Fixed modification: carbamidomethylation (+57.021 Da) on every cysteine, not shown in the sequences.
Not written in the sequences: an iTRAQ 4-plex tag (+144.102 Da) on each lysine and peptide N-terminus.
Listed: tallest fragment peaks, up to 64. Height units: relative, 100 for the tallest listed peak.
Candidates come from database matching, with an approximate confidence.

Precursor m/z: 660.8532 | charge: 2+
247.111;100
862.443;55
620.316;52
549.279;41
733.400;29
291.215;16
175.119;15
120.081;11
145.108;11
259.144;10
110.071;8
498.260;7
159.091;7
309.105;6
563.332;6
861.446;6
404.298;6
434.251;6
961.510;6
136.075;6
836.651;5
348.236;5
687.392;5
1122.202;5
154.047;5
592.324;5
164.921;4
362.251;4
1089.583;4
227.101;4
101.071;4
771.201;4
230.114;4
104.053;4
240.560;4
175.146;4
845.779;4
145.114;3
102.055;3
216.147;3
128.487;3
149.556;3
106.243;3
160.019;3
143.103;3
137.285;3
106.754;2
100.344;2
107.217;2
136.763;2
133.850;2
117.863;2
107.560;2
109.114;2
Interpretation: AFADALEVIPM
Estimated confidence: confident, 99%
Mods: only the fixed ones
Chemical formula: C58[13C]3H97N12[15N]O17S
Precursor error: +0.1 ppm
Share of listed intensity explained: 62%
Backbone bonds with an ion: 8 of 10
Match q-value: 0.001
From protein: T-complex protein 1 subunit epsilon (Cct5, P80316)
Species: Mus musculus
Ions assigned:
mz,ion
102.055,immonium E
104.053,immonium M
120.081,immonium F
145.108,cleaved tag
216.147,b1
247.111,y2
434.251,b3
549.279,b4
592.324,a5
620.316,b5
733.400,b6
862.443,b7
961.510,b8

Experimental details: organism=Mus musculus. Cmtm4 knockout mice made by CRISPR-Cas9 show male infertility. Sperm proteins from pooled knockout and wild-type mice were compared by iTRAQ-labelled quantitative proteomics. The sample: material: sperm; itraq mix: Cmtm4 knockout and wild type. Enzyme: trypsin. Instrument: Q Exactive.